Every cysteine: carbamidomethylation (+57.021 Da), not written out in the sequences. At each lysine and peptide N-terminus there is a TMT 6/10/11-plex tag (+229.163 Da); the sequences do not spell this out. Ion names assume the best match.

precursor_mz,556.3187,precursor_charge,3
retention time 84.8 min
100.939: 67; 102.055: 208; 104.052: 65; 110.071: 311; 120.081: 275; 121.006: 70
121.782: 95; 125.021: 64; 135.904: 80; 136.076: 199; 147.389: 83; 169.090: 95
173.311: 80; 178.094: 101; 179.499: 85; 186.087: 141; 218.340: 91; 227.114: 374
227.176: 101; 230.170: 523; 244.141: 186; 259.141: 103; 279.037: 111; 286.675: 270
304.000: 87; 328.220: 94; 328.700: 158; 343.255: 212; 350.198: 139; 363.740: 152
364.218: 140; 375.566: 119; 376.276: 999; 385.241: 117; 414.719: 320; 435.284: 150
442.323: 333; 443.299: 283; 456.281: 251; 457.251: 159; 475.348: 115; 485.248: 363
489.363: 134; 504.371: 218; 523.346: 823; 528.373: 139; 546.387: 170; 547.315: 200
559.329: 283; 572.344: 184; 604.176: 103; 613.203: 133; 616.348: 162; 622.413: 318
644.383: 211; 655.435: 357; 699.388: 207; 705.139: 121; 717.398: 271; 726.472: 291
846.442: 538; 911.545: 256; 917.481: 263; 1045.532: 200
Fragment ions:
mz,ion
102.055,imm. E
120.081,imm. F
230.170,cleaved tag
376.276,y1
523.346,y2
559.329,b3
616.348,b4
622.413,y3
699.388,b5-H2O
717.398,b5
846.442,b6
917.481,b7
1045.532,b8
Suggested sequence: SLEGTEAQVFK (confidence 0.98)
Formula: C69[13C]8H125N15[15N]2O23
Matched intensity: 37%
Order not fixed by the main ion series: S1-E3

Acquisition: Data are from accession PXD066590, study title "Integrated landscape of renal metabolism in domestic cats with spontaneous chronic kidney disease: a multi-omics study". Organism: Felis catus. Sample details: material: kidney medulla. Enzyme used for proteolysis: trypsin. These spectra were measured on Orbitrap Fusion Lumos.